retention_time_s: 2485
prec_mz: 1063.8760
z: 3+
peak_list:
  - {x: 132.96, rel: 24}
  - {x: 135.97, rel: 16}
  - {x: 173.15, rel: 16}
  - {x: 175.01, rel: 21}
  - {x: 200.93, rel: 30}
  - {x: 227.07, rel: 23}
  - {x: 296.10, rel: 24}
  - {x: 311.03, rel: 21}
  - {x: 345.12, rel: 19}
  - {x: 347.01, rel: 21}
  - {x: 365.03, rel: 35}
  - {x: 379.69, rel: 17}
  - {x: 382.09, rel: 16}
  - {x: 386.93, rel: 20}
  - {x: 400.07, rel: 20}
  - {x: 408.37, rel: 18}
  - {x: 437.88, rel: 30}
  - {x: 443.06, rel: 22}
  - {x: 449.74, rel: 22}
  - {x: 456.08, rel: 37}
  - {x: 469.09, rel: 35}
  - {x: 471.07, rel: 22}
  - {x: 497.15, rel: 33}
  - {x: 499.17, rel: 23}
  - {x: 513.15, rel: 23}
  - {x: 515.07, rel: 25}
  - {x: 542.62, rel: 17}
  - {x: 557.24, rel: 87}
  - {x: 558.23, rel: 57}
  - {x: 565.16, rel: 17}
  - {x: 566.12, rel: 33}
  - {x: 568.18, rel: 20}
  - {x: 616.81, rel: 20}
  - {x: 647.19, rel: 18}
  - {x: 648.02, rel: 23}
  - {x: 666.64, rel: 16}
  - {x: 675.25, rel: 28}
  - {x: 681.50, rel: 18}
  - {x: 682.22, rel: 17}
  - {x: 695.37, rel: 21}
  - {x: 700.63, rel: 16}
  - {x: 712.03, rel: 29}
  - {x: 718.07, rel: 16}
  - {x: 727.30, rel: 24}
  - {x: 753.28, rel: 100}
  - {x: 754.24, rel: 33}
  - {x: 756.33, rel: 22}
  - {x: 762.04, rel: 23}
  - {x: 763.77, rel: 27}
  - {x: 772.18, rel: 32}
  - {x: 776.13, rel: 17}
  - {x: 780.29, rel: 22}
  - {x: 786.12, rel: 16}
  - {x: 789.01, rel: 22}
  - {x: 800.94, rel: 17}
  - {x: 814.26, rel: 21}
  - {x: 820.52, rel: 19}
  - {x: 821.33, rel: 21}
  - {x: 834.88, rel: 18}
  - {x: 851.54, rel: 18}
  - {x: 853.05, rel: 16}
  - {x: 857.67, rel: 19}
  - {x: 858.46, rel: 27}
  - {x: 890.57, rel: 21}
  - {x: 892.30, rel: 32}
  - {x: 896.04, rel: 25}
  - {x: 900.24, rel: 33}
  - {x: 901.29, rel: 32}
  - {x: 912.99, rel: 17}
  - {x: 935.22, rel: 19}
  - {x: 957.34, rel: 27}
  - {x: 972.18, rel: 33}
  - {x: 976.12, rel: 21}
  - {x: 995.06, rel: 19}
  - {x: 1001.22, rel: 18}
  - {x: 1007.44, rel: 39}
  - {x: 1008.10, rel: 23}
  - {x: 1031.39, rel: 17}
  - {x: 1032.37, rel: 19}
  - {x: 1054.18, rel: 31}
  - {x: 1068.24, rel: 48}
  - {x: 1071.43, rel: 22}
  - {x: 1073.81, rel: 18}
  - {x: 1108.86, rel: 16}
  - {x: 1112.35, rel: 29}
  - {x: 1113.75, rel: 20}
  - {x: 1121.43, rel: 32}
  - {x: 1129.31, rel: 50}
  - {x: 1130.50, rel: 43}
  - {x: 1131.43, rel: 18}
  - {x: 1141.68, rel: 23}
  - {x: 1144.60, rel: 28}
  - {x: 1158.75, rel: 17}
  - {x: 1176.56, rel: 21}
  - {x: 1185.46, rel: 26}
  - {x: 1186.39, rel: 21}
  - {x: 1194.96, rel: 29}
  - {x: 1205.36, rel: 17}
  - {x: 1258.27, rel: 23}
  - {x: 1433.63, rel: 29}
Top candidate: VSQALC[Carbamidomethyl]LPVSVYELVENSATEFPVPDAVR
Posterior probability: 90%
Competing matches: n/a
Elemental formula: C142H225N35O46S
Calculated mass: 3188.6064 Da
Share of listed intensity explained: 18%
Backbone bonds with an ion: 10 of 28
Source protein: TBC1 domain family member 23 (TBC1D23, Q9VPW9)
Location: 302-330
Protein's organism: Drosophila melanogaster
Measured neutral mass: 3188.606 Da
Residues the ladder does not order: V1-L5, C6-L7, P8-S10, V11-L14, V15-S18, A19-E21, P23-V24, P25-D26, A27-V28
Annotated peaks:
753.28 → y7
557.24 → y5
1068.24 → y19++
754.24 → y7 isotope
900.24 → y8
772.18 → b7
499.17 → b5
780.29 → b14++
175.01 → y1
995.06 → b18++
345.12 → y3
173.15 → y3++
135.97 → Imm-Y

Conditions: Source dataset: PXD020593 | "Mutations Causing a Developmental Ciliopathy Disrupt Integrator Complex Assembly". The study covers Drosophila melanogaster and Homo sapiens. Conditions of this sample: strain: S2. Proteins were digested with trypsin. Spectra from Orbitrap Fusion. Fragment m/z values are accurate only to about 0.5.